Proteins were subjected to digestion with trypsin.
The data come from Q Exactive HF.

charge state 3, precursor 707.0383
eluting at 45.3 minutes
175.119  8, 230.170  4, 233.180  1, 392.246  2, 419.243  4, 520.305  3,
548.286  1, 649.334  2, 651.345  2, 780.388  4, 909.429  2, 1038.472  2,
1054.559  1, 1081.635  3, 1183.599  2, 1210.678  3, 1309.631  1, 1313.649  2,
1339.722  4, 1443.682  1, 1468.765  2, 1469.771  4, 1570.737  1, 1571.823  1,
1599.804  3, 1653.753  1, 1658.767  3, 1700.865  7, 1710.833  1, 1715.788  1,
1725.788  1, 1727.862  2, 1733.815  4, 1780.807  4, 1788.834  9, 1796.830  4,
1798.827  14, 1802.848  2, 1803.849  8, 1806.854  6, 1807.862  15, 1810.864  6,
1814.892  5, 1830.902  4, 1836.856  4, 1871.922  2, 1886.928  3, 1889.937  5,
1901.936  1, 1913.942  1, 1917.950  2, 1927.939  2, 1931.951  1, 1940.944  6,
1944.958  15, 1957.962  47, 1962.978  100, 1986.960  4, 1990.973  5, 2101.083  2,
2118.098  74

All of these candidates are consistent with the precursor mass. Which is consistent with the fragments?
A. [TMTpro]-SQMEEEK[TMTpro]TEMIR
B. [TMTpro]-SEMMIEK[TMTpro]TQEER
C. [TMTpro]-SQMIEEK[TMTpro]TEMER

The peptide is [TMTpro]-SQMEEEK[TMTpro]TEMIR (A).

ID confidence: 0.99
Fragment ions: {"175.119": "y1", "392.246": "b1", "419.243": "y3", "520.305": "b2", "548.286": "y4", "649.334": "y5", "651.345": "b3", "780.388": "b4", "909.429": "b5", "1038.472": "b6", "1081.635": "y6", "1210.678": "y7", "1339.722": "y8", "1468.765": "y9", "1469.771": "y9 iso1", "1571.823": "b8", "1599.804": "y10", "1700.865": "b9", "1710.833": "y11-NH3", "1727.862": "y11", "1814.892": "b10-NH3"}